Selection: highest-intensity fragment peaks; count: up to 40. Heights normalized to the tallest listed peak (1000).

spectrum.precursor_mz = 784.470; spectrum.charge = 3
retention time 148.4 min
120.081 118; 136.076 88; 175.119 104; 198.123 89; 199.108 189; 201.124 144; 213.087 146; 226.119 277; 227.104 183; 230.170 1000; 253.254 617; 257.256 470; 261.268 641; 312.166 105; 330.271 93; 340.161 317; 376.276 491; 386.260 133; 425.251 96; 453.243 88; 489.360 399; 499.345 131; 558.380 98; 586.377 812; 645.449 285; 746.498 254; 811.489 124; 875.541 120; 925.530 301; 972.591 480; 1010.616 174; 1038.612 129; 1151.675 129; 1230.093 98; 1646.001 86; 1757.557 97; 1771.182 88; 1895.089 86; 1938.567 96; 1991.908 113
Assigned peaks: {"y1": 376.28, "y2": 489.36, "y4": 645.45, "y5": 746.50, "y6": 875.54, "y7": 972.59, "b3": 586.38, "b5": 811.49, "b6": 925.53, "b7": 1038.61, "a2": 201.12, "a3": 558.38, "a7": 1010.62, "internal-PQN": 340.16, "internal-PQNL": 453.24, "intact tag": 230.17}
Peptide call: DIK[TMT6plex]PQNLLLDPETGVLK[TMT6plex]
Posterior probability: 99%
Runners-up: nothing close
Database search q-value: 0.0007
Protein: Glycogen synthase kinase 3 beta (MGAL_10B067063, A0A8B6CP94)
Location: 179-195
Organism: Mytilus galloprovincialis
Observed mass: 2350.388 Da
Residues the ladder does not order: D1-K3, P4-Q5, L8-D10, G14-V15

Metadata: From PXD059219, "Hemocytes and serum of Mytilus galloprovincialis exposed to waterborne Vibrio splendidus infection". Derived from Mytilus galloprovincialis. Experimental condition: run type: fraction series; material: hemocytes; tmt mix: 5 control and 5 Vibrio splendidus infected pools; fraction: high pH fraction 5. Protease used: trypsin. The instrument used was LTQ Orbitrap Elite.